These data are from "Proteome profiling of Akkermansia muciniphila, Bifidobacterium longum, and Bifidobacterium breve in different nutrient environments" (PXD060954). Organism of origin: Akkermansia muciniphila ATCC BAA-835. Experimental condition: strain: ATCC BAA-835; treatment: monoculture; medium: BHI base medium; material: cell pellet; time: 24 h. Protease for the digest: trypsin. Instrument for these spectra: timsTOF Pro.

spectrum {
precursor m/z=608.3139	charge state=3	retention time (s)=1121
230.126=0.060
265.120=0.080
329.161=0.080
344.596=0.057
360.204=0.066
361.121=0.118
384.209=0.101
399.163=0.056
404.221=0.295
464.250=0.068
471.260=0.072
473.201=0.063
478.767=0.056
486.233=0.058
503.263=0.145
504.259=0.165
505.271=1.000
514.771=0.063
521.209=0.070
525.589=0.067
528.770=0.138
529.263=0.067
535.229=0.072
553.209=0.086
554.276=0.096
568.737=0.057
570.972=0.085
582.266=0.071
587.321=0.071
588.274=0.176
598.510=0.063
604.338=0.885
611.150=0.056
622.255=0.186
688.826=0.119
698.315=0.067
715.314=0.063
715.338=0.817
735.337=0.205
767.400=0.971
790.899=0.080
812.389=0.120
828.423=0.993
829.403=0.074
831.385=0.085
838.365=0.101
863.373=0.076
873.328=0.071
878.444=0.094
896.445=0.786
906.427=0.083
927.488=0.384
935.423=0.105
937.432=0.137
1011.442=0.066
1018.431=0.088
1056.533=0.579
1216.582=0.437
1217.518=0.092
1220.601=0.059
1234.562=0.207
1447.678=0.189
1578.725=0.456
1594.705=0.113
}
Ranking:
1) KNPYPDLVEYVTTQR	very high
Mods: none
Monoisotopic mass: 1821.9261 Da
Precursor mass error: -3.4 ppm
Share of listed intensity explained: 60%
Source protein: PDZ domain-containing protein (Amuc_0119, B2ULS0)
Observed mass: 1821.920 Da
Peak identities: 384.209: y6^2; 404.221: y3; 464.250: b8^2; 473.201: int. PYPD; 486.233: b4-17; 503.263: b4; 505.271: y4; 528.770: b9^2; 587.321: y5-17; 604.338: y5; 698.315: b6-17; 715.338: b6; 767.400: y6; 790.899: y13^2; 828.423: b7; 878.444: y7-18; 896.445: y7; 927.488: b8; 1056.533: b9